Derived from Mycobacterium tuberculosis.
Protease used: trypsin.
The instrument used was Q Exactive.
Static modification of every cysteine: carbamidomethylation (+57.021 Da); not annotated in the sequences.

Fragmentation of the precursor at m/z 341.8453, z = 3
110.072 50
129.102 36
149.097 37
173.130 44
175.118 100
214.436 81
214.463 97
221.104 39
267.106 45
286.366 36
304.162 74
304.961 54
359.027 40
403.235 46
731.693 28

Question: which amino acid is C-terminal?
R, that is, arginine.

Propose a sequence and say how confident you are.
  EHPGVTVER (confidence 98%)

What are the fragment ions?
175.12 y1, 304.16 y2, 403.24 y3, 267.11 b2, 110.07 imm(H)

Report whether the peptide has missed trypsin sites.
Missed cleavages: none.

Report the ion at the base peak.
The ion y1 accounts for m/z 175.118: the last residue (R), charge 1+.

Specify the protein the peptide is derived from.
Acyl-CoA dehydrogenase FadE23 (fadE23, A0A2I7WBP7), residues 197 to 205 (not unique: other genes encoding it, 4).

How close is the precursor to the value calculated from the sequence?
With a calculated m/z of 341.8454, the error comes to -0.4 ppm.